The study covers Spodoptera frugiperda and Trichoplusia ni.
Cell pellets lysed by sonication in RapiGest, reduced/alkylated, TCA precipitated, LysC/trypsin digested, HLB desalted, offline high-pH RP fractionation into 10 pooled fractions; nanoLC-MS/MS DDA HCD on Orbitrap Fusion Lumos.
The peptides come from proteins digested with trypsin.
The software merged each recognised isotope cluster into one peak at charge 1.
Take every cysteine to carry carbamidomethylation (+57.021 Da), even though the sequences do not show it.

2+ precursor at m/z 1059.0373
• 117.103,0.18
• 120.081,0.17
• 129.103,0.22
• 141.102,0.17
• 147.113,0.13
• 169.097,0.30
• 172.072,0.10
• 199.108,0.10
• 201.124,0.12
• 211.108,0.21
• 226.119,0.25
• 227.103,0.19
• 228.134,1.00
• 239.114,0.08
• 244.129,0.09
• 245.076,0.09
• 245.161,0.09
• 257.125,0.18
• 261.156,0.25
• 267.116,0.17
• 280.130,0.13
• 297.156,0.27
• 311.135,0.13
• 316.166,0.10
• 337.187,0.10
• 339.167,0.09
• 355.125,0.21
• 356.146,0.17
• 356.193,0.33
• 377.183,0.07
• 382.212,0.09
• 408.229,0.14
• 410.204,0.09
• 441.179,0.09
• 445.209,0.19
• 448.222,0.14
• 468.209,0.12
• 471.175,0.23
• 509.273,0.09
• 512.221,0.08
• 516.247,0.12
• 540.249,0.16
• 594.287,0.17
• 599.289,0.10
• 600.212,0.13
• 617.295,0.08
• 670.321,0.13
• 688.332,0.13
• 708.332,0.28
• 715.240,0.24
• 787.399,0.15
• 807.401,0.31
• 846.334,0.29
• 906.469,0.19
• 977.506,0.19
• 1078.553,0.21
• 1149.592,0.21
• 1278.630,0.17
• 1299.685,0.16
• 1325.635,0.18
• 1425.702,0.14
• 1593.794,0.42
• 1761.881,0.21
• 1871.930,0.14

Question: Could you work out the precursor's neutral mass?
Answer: The value is 2116.060 Da, the product of (m/z − 1.00728) and 2.

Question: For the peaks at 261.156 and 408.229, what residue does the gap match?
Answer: The step is 147.073; phenylalanine (F) has residue mass 147.068 and matches it.

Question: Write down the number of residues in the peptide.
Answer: 20 residues long.

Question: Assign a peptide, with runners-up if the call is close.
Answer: VQQPAPAFEATAVVNGEFNK
Assignment confidence: confident
Also possible: -

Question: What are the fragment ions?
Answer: {"120.081": "imm. F", "129.103": "y1-H2O", "141.102": "internal PA-CO", "147.113": "y1", "169.097": "internal PA", "172.072": "internal NG", "211.108": "b2-NH3", "226.119": "internal QP", "228.134": "b2", "244.129": "y2-NH3", "257.125": "internal QQ", "261.156": "y2", "297.156": "internal QPA", "316.166": "internal PAF", "337.187": "internal PAPA", "339.167": "b3-NH3", "356.193": "b3", "408.229": "y3", "445.209": "internal PAFE", "516.247": "internal PAFEA", "594.287": "y5", "617.295": "internal PAFEAT", "708.332": "y6", "807.401": "y7", "906.469": "y8", "977.506": "y9", "1078.553": "y10", "1149.592": "y11", "1278.630": "y12", "1425.702": "y13", "1593.794": "y15", "1761.881": "y17", "1871.930": "y18-H2O"}

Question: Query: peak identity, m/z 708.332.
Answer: The peak at m/z 708.332 comes from y6, that is, the last 6 residues (NGEFNK), charge 1+.